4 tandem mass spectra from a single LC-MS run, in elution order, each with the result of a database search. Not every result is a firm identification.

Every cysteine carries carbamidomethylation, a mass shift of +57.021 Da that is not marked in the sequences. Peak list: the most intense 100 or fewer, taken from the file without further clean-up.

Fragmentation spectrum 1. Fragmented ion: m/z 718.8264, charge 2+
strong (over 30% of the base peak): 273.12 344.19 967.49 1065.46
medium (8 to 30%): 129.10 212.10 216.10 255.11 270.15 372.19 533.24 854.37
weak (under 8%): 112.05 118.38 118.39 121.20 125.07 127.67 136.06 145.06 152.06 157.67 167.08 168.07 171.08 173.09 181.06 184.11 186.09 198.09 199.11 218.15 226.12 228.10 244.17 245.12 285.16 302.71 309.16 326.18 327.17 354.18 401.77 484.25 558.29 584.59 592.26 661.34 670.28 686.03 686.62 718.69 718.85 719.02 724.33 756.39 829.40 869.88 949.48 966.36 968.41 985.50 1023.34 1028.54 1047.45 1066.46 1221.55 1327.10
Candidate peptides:
1. SGAGVPNPSTSAS(ph)PK, 80%
2. SGAGVPNPSTS(ph)ASPK, 15%
3. SGAGVPNPST(ph)SASPK, 5%
These differ only in where the modification sits.
Protein: NAD-dependent protein deacetylase sirtuin-2 (SIRT2, Q8IXJ6)
Protein's organism: Homo sapiens
Peak labels, assuming the first:
* 244.17 = y2
* 670.28 = y6
* 854.37 = y8
* 968.41 = y9
* 1065.46 = y10
* 533.24 = y10^2
* 1221.55 = y12
* 145.06 = b2
* 216.10 = b3
* 273.12 = b4
* 372.19 = b5
* 129.10 = y1-H2O
* 756.39 = y8-H3PO4
* 967.49 = y10-H3PO4
* 1047.45 = y10-H2O
* 484.25 = y10-H3PO4^2
* 198.09 = b3-H2O
* 255.11 = b4-H2O
* 354.18 = b5-H2O
* 245.12 = a4
* 344.19 = a5
* 184.11 = int PN-CO
* 186.09 = int GAG
* 212.10 = int PN
* 285.16 = int GAGV
* 309.16 = int PNP
* 1066.46 = y10 M+1

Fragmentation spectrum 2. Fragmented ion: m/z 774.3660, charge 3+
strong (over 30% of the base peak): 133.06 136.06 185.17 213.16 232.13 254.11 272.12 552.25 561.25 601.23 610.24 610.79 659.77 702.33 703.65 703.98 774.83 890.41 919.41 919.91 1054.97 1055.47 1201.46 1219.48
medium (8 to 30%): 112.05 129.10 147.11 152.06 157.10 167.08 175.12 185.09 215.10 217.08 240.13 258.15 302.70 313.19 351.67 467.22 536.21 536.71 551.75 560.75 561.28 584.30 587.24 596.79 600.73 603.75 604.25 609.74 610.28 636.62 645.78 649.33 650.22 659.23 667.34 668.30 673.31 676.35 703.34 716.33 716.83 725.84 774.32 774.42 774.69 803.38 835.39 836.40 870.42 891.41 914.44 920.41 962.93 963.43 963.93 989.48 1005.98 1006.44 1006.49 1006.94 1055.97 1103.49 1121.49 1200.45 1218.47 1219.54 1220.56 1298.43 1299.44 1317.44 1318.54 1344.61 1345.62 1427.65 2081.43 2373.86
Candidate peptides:
1. IVPSSPSKT(ph)PEEVSTPAEEEK, 85%
2. IVPSSPS(ph)KTPEEVSTPAEEEK, 15%
These differ only in where the modification sits.
Precursor mass error: +1.7 ppm
Protein: Ankyrin-2 (ANK2, Q01484)
Protein's organism: Homo sapiens
Peak labels, assuming the first:
* 147.11 = y1
* 702.33 = y6
* 351.67 = y6^2
* 803.38 = y7
* 890.41 = y8
* 989.48 = y9
* 1344.61 = y12
* 919.41 = y16^2
* 962.93 = y17^2
* 1006.44 = y18^2
* 1054.97 = y19^2
* 703.65 = y19^3
* 213.16 = b2
* 129.10 = y1-H2O
* 258.15 = y2-H2O
* 1427.65 = y13-H3PO4
* 870.42 = y16-H3PO4^2
* 1005.98 = y19-H3PO4^2
* 185.17 = a2
* 254.11 = int PSS-H2O
* 272.12 = int PSS
* 313.19 = int PSK
* 536.21 = int KT(ph)PE
* 584.30 = int PSSPSK
* 703.34 = y6 M+1
* 703.98 = y19^3 M+1
* 891.41 = y8 M+1
* 919.91 = y16^2 M+1
* 920.41 = y16^2 M+2
* 963.43 = y17^2 M+1
* 963.93 = y17^2 M+2
* 1006.49 = y19-H3PO4^2 M+1
* 1006.94 = y18^2 M+1
* 1055.47 = y19^2 M+1
* 1055.97 = y19^2 M+2
* 1345.62 = y12 M+1

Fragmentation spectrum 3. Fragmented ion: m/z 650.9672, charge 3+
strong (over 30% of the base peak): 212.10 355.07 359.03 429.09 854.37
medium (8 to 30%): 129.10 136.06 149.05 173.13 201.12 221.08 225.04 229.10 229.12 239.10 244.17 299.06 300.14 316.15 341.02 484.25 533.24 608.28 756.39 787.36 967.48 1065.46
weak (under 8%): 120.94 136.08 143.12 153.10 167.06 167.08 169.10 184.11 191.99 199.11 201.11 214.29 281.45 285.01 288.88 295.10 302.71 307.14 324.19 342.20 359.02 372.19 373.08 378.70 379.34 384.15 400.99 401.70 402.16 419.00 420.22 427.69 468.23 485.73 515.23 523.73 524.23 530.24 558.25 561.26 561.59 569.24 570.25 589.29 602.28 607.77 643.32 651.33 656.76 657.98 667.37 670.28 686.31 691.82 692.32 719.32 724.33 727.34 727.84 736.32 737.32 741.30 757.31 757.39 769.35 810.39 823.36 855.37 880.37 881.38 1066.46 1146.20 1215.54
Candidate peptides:
1. SIDAQSGAGVPNPSTSAS(ph)PK, 85%
2. SIDAQSGAGVPNPSTS(ph)ASPK, 10%
These differ only in where the modification sits.
Precursor mass error: +3.4 ppm
Protein: NAD-dependent protein deacetylase sirtuin-2 (SIRT2, Q8IXJ6)
Protein's organism: Homo sapiens
Peak labels, assuming the first:
* 244.17 = y2
* 569.24 = y5
* 670.28 = y6
* 757.31 = y7
* 854.37 = y8
* 427.69 = y8^2
* 1065.46 = y10
* 533.24 = y10^2
* 201.12 = b2
* 316.15 = b3
* 602.28 = b6
* 787.36 = b9
* 129.10 = y1-H2O
* 756.39 = y8-H3PO4
* 378.70 = y8-H3PO4^2
* 967.48 = y10-H3PO4
* 484.25 = y10-H3PO4^2
* 524.23 = y10-H2O^2
* 769.35 = b9-H2O
* 173.13 = a2
* 402.16 = int DAQS
* 757.39 = y8-H3PO4 M+1
* 855.37 = y8 M+1
* 1066.46 = y10 M+1

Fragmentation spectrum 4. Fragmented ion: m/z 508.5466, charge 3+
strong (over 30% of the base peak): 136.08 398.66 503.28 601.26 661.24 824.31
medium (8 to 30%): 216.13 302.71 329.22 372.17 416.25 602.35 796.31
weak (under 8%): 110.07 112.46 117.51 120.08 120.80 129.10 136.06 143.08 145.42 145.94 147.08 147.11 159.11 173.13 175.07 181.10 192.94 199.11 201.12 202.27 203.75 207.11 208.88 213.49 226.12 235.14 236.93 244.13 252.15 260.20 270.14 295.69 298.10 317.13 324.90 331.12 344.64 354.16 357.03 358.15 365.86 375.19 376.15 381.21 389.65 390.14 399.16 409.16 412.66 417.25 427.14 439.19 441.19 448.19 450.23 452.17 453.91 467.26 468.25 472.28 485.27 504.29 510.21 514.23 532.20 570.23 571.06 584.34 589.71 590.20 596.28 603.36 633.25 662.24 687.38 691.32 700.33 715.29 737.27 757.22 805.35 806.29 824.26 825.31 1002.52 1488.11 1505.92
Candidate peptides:
1. SFHCEYVSSLS(ph)K, 95%
Precursor mass error: +1.1 ppm
Protein: V-type proton ATPase subunit S1 (ATP6AP1, Q15904)
Protein's organism: Homo sapiens
Peak labels:
* 147.11 = y1
* 514.23 = y4
* 601.26 = y5
* 700.33 = y6
* 372.17 = b3
* 532.20 = b4
* 661.24 = b5
* 331.12 = b5^2
* 824.31 = b6
* 412.66 = b6^2
* 129.10 = y1-H2O
* 216.13 = y2-H3PO4
* 329.22 = y3-H3PO4
* 416.25 = y4-H3PO4
* 503.28 = y5-H3PO4
* 252.15 = y5-H3PO4^2
* 602.35 = y6-H3PO4
* 596.28 = y10-H3PO4^2
* 354.16 = b3-H2O
* 806.29 = b6-H2O
* 207.11 = a2
* 633.25 = a5
* 796.31 = a6
* 147.08 = int SS-CO
* 173.13 = int SL-CO
* 175.07 = int SS
* 201.12 = int SL
* 298.10 = int HC
* 427.14 = int HCE
* 590.20 = int HCEY
* 110.07 = imm H
* 120.08 = imm F
* 136.08 = imm Y
* 417.25 = y4-H3PO4 M+1
* 504.29 = y5-H3PO4 M+1
* 603.36 = y6-H3PO4 M+1
* 662.24 = b5 M+1
* 825.31 = b6 M+1

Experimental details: The material is from Homo sapiens. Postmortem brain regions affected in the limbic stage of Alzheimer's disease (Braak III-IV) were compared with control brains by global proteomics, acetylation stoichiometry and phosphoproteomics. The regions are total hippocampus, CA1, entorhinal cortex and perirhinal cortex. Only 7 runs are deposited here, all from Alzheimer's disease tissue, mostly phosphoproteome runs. Cryostat sections lysed in SDS/DTT, alkylated, ethanol precipitated; lysines chemically acetylated with NAS-d3 for global/acetylome, or Fe(III)-IMAC phosphopeptide enrichment; tryptic digestion; nanoLC C18 on Q Exactive HF-X, top20 or top15 DDA. The sample: material: brain tissue, hippocampal formation; clinical group: Alzheimer's disease (Braak stage III-IV); extract: Fe(III)-IMAC phosphopeptide enrichment. Peptides were generated by digestion with trypsin. Peptide fragmentation: HCD.